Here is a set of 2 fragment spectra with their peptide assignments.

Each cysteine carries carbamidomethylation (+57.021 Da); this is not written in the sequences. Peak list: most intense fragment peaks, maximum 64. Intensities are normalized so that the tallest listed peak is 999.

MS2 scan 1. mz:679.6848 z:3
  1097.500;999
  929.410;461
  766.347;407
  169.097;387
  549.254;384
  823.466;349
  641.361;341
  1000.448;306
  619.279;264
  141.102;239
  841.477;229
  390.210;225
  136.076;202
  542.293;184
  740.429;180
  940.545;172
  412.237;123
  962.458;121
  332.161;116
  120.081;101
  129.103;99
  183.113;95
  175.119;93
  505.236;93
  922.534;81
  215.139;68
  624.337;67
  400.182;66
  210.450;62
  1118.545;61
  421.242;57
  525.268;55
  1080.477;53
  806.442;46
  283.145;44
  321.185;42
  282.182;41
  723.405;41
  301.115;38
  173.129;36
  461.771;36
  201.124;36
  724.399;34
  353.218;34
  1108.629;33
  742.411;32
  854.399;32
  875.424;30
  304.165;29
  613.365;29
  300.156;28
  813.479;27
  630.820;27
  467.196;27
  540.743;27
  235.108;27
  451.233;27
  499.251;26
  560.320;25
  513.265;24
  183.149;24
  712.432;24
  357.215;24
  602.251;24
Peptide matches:
  LVNNSVITVPAYFNDSQR | probable
  LVNNSIVTVPAYFNDSQR | outside chance
Precursor error: -0.1 ppm | Share of listed intensity explained: 75%
Identified fragments (first sequence): 120.081: F immonium | 136.076: Y immonium | 141.102: internal-PA-CO | 169.097: internal-PA | 173.129: internal-TV-CO | 175.119: y1 | 183.113: internal-TV-H2O | 201.124: internal-TV | 215.139: internal-IT | 235.108: internal-AY | 332.161: internal-PAY | 390.210: y3 | 505.236: y4 | 540.743: y9-NH3 2+ | 549.254: y9 2+ | 602.251: y5-NH3 | 619.279: y5 | 712.432: a7 | 723.405: b7-NH3 | 740.429: b7 | 766.347: y6 | 813.479: a8 | 823.466: b8-H2O | 841.477: b8 | 922.534: b9-H2O | 929.410: y7 | 940.545: b9 | 1000.448: y8 | 1080.477: y9-NH3 | 1097.500: y9 | 1108.629: b11

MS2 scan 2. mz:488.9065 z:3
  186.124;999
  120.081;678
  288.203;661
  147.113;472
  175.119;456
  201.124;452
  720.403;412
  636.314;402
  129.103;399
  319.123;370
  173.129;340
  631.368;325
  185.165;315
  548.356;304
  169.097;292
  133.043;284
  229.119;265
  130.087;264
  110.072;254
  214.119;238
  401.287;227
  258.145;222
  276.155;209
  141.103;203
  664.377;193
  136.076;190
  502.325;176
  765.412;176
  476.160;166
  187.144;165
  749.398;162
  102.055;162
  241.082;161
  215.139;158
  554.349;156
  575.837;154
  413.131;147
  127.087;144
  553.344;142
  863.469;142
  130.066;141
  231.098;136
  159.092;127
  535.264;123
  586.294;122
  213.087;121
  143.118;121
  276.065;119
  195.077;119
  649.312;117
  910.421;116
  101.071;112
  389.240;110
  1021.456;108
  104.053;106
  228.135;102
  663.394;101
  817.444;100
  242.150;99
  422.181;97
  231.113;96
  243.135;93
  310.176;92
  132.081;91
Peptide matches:
  NVNVQNFHMSFK | probable
Precursor error: -0.2 ppm | Share of listed intensity explained: 27%
Identified fragments: 101.071: Q immonium | 104.053: M immonium | 110.072: H immonium | 120.081: F immonium | 129.103: y1-H2O | 130.087: y1-NH3 | 147.113: y1 | 186.124: a2 | 214.119: b2 | 649.312: y5 | 910.421: y7 | 1021.456: y8-NH3

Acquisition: enzyme=trypsin. The data come from Q Exactive HF.